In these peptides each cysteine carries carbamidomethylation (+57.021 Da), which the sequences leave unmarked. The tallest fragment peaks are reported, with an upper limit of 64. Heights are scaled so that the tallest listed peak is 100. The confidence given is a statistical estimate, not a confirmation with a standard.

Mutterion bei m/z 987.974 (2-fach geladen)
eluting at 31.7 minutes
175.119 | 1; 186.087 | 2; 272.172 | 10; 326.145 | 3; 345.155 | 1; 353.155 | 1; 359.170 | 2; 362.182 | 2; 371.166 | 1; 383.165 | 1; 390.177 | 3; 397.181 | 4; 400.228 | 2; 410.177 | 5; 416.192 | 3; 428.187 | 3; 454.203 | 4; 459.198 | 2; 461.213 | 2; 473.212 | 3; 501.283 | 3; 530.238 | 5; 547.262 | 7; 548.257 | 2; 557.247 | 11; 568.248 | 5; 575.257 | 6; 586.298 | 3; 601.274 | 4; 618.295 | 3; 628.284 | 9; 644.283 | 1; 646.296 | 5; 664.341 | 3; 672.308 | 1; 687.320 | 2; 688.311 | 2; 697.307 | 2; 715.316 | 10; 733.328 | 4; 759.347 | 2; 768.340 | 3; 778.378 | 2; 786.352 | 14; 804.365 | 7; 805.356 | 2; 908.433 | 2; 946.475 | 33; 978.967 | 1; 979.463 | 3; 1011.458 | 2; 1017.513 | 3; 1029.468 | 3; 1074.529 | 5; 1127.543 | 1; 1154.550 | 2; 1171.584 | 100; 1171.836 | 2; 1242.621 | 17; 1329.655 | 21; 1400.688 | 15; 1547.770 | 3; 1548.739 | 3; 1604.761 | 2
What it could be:
1. AGGAGGGFASAPGAPANYTQPR - 99%
Modified residues: none; Calculated monoisotopic mass: 1973.9344 Da; Intensity explained: 83%; Source protein: Farnesoic acid O-methyl transferase domain-containing protein (PSYICH_LOCUS7491, A0A9P0CVC4); Position in protein: 142-163; Species: Psylliodes chrysocephalus; Observed mass: 1973.933 Da
Marked peaks: {"1171.584": "y11", "946.475": "y8", "1329.655": "y13", "1242.621": "y12", "1400.688": "y14", "786.352": "b11-H2O", "557.247": "b8-H2O", "272.172": "y2", "715.316": "b10-H2O", "628.284": "b9-H2O", "804.365": "b11", "547.262": "a8", "575.257": "b8", "410.177": "b7-H2O", "1074.529": "y10", "646.296": "b9", "733.328": "b10", "1547.770": "y15", "586.298": "y11++", "501.283": "y4", "1017.513": "y9", "1029.468": "b14", "618.295": "a9", "664.341": "y5", "428.187": "b7", "979.463": "precursor-NH3++", "1604.761": "y16", "1011.458": "b14-H2O", "778.378": "y6", "1154.550": "y11-NH3", "400.228": "y3", "186.087": "b3", "353.155": "b6-H2O", "978.967": "precursor-H2O++", "371.166": "b6", "175.119": "y1"}

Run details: This one is from Psylliodes chrysocephalus. Recorded for this sample: material: whole body, adult females (pool of 4). Protease used: trypsin. Instrument and fragmentation method: Q Exactive, HCD.